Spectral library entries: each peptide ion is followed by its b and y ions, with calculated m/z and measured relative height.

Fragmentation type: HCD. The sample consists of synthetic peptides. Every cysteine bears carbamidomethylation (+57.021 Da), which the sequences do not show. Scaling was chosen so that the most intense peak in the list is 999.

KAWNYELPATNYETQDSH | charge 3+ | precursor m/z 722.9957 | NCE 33
156.0768 931 y1
200.1394 37 b2
243.1088 623 y2
294.1246 39 y5++
358.1357 372 y3
386.2187 92 b3
396.6874 43 b6++
440.1776 52 y7++
453.2294 42 b7++
486.1943 180 y4
500.2616 110 b4
501.7558 42 b8++
587.2420 744 y5
631.7678 102 y11++
663.3250 189 b5
688.3099 26 y12++
716.2845 415 y6
792.3675 496 b6
879.3479 319 y7
905.4516 999 b7
993.3908 160 y8
1073.5415 125 b9
1094.4385 109 y9
1174.5891 42 b10
1262.5284 49 y11

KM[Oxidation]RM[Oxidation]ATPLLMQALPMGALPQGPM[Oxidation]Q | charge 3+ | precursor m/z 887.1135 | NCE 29
147.0764 731 y1
294.1118 83 y2
391.1646 333 y3
448.1860 425 y4
481.2515 131 b8++
537.7936 189 b9++
603.3138 148 b10++
667.3431 238 b11++
673.2974 999 y6
702.8616 654 b12++
759.4037 773 b13++
786.3815 129 y7
873.4503 93 b15++
937.4796 315 b17++
994.0216 676 b18++
1074.5798 124 b9
1106.5773 196 b20++
1135.0880 232 b21++
1142.5333 396 y11
1517.8000 187 b13

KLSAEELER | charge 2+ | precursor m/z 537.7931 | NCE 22
175.1190 165 y1
242.1863 376 b2
304.1616 30 y2
329.2183 57 b3
400.2554 43 b4
417.2456 81 y3
473.7456 80 y8++
546.2882 94 y4
675.3308 89 y5
746.3679 118 y6
771.4247 15 b7
833.4000 999 y7
900.4673 97 b8
946.4840 714 y8

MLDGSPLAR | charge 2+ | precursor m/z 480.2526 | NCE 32
175.1190 91 y1
245.1318 118 b2
246.1561 9 y2
360.1588 41 b3
456.2929 186 y4
543.3250 47 y5
600.3464 404 y6
715.3734 999 y7
828.4574 246 y8

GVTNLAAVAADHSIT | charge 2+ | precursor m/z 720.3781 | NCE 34
120.0655 136 y1
157.0972 999 b2
233.1496 42 y2
258.1448 560 b3
372.1878 353 b4
407.2087 47 y8++
457.2405 915 y4
478.2458 42 y10++
485.2718 596 b5
556.3090 186 b6
572.2675 355 y5
627.3461 151 b7
643.3046 329 y6
714.3417 627 y7
726.4145 53 b8
813.4101 420 y8
884.4472 605 y9
955.4843 792 y10
1068.5684 159 y11
1182.6113 86 y12
1207.6066 29 b13
1283.6591 56 y13

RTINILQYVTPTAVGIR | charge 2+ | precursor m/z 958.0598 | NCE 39
175.1190 999 y1
258.1561 56 b2
288.2030 65 y2
345.2245 97 y3
371.2401 56 b3
444.2929 68 y4
485.2831 133 b4
501.7902 94 b8++
515.3300 60 y5
598.3671 202 b5
601.8482 160 b10++
711.4512 195 b6
713.4304 293 y7
814.4620 175 b15++
814.4781 175 y8
839.5098 387 b7
913.5466 192 y9
1002.5731 289 b8
1076.6099 378 y10
1101.6415 219 b9
1202.6892 327 b10
1204.6685 291 y11
1317.7526 392 y12
1430.8365 118 y13
1471.8268 62 b13
1544.8795 175 y14
1627.9166 63 b15
1657.9636 124 y15
1759.0112 153 y16

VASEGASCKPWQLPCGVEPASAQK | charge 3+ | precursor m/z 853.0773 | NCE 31
147.1128 57 y1
171.1128 420 b2
258.1448 211 b3
275.1714 75 y2
301.1689 31 y6++
346.2085 80 y3
387.1874 90 b4
433.2405 117 y4
444.2089 36 b5
515.2460 89 b6
523.7504 59 y10++
572.2768 791 y11++
587.2715 29 b11++
601.3304 757 y6
628.8188 111 y12++
651.3008 75 b12++
707.8428 28 b13++
730.3730 230 y7
762.3087 19 b8
829.4414 55 y8
834.4141 31 y15++
886.4629 292 y9
890.4036 58 b9
978.4769 22 y17++
987.4564 16 b10
1021.9930 38 y18++
1046.4935 151 y10
1057.5115 20 y19++
1086.0222 53 y20++
1143.5463 999 y11
1173.5358 50 b11
1194.0596 21 y22++
1256.6304 124 y12
1301.5942 56 b12
1414.6783 92 b13
1667.8210 56 y15

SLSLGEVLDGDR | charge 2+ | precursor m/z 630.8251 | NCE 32
175.1190 151 y1
201.1234 558 b2
288.1554 293 b3
290.1459 10 y2
337.6770 2 y6++
347.1674 412 y3
401.2395 11 b4
402.1983 6 y7++
458.2609 23 b5
462.1943 165 y4
487.2511 17 y9++
530.7671 2 y10++
575.2784 316 y5
587.3035 15 b6
587.3091 15 y11++
674.3468 299 y6
686.3719 7 b7
803.3893 179 y7
860.4108 999 y8
973.4949 213 y9
1060.5270 481 y10

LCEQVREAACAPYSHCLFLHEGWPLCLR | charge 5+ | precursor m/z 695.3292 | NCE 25
175.1190 50 y1
274.1220 507 b2
329.6889 304 y5++
403.1646 58 b3
448.2337 78 y3
458.2213 58 b7++
493.7398 72 b8++
531.2231 36 b4
561.3177 64 y4
584.2900 115 y9++
613.3045 78 y14+++
630.2916 57 b5
640.8320 38 y10++
642.3151 76 y15+++
644.7923 41 b11++
658.3705 999 y5
696.6696 81 y16+++
714.3663 75 y11++
729.0205 285 y17+++
752.6996 116 y18+++
770.9083 33 y12++
806.0431 98 y19+++
815.0416 28 b20+++
829.7222 70 y20+++
844.4498 167 y6
850.9236 104 y13++
853.4012 38 y21+++
886.8958 42 b15++
901.4713 447 y7
919.4531 92 y14++
948.4491 34 y23+++
962.9691 93 y15++
966.9111 43 b16++
1030.5139 211 y8
1044.5007 47 y16++
1093.0271 254 y17++
1096.9873 92 b18++
1128.5457 39 y18++
1153.5294 31 b19++
1167.5728 34 y9

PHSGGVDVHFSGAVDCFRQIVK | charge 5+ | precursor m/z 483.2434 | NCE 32
147.1128 520 y1
161.5791 36 b3++
218.6006 37 b5++
235.1190 666 b2
244.1656 65 y4++
246.1812 208 y2
322.1510 45 b3
325.6483 34 b7++
359.2653 35 y3
379.1725 65 b4
395.7503 67 y6++
436.1939 999 b5
443.7119 208 b9++
475.7657 431 y7++
517.2462 155 b10++
533.2791 989 y8++
535.2623 96 b6
555.2839 554 y14+++
560.7621 78 b11++
582.8134 337 y9++
588.3068 108 y15+++
589.2729 394 b12++
618.3319 56 y10++
624.7914 340 b13++
626.6490 498 y16+++
646.8427 95 y11++
650.2892 117 b7
690.3586 279 y12++
749.3577 123 b8
763.8928 353 y13++
832.4223 47 y14++
886.4166 56 b9
950.5240 42 y7
1065.5510 61 y8

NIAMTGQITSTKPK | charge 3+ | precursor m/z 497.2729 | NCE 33
147.1128 105 y1
228.1343 558 b2
244.1656 648 y2
280.6738 26 y5++
299.1714 291 b3
331.1976 70 y6++
372.2605 143 y3
387.7396 21 y7++
430.2119 36 b4
451.7689 33 y8++
473.3082 144 y4
480.2797 196 y9++
530.8035 469 y10++
560.3402 443 y5
596.3237 243 y11++
623.8267 36 b12++
631.8423 467 y12++
661.3879 999 y6
672.3530 10 b13++
688.3843 14 y13++
716.3396 44 b7
774.4720 415 y7
829.4236 8 b8
902.5306 69 y8
959.5520 246 y9
1060.5997 256 y10
1191.6401 9 y11

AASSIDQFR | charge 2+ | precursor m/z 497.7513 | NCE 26
143.0815 374 b2
175.1190 51 y1
230.1135 134 b3
317.1456 35 b4
322.1874 85 y2
339.6821 84 y5++
383.1981 29 y6++
426.7141 145 y7++
430.2296 9 b5
450.2459 183 y3
462.2327 16 y8++
545.2566 7 b6
565.2729 821 y4
678.3569 470 y5
765.3890 463 y6
852.4210 999 y7
923.4581 55 y8

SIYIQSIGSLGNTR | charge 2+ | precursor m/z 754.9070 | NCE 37
175.1190 897 y1
201.1234 859 b2
364.1867 623 b3
390.2096 320 y3
447.2310 224 y4
647.3471 171 y6
704.3686 999 y7
817.4526 325 y8
904.4847 898 y9
1032.5432 618 y10
1145.6273 470 y11